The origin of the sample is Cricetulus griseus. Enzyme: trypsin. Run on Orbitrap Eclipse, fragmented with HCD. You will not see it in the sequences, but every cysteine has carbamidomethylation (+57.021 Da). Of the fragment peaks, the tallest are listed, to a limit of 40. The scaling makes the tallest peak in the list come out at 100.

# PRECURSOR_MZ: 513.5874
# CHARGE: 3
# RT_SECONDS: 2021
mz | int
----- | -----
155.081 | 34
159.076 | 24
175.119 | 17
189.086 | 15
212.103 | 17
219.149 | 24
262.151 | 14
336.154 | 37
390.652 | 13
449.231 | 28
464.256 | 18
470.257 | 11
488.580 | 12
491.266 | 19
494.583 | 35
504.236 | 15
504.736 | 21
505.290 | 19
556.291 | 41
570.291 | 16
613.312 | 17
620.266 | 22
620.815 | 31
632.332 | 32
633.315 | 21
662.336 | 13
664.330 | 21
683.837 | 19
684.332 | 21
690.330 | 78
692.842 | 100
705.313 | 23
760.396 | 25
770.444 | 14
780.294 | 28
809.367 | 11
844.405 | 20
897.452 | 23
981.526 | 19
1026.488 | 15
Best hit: GPGSTLEHQQEISR - 0.99
PTMs: none
Matched intensity: 47%
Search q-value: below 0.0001
Precursor neutral mass: 1537.740 Da
Order not shown by the fragments: Q10-I12
Peak labels:
- b(2), 155.081
- y(1), 175.119
- internal ST, 189.086
- b(3), 212.103
- y(2), 262.151
- y(7)^2, 449.231
- y(13)^3, 494.583
- y(9)^2, 570.291
- y(10)^2, 620.815
- y(5), 632.332
- y(11)^2, 664.330
- y(12)-18^2, 683.837
- y(12)-17^2, 684.332
- y(12)^2, 692.842
- y(6), 760.396
- y(7), 897.452
- y(8), 1026.488